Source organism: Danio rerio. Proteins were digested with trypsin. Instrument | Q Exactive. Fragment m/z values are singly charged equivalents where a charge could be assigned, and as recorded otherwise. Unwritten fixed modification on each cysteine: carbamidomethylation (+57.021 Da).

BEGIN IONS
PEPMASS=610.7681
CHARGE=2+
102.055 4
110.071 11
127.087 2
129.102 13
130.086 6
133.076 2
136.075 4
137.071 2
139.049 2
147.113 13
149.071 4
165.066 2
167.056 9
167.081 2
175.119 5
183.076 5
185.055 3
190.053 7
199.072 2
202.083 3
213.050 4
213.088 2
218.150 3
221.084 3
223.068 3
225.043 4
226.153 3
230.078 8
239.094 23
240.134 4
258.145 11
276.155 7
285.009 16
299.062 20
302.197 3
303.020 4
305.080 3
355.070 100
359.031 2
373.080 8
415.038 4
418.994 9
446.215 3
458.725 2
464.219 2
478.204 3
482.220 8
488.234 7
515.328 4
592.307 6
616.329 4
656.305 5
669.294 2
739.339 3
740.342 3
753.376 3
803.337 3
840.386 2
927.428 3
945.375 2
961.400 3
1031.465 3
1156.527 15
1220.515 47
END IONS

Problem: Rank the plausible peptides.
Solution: [Acetyl]-M[Oxidation]DYHKPDEK
Estimated confidence: confident, 99%

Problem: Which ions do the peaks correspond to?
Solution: 1220.515 parent | 129.102 y1-H2O | 147.113 y1 | 258.145 y2-H2O | 110.071 imm. H | 276.155 y2 | 488.234 y4 | 190.053 b1 | 130.086 y1-NH3 | 616.329 y5 | 102.055 imm. E | 136.075 imm. Y | 305.080 b2 | 669.294 b5-CH4SO | 945.375 b7 | 458.725 y7++

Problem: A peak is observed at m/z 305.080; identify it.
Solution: Peak m/z 305.080 -> b2: the first 2 residues (MD), charge 1+.

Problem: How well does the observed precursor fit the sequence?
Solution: Theoretical m/z 610.7662; mass error +3.0 ppm.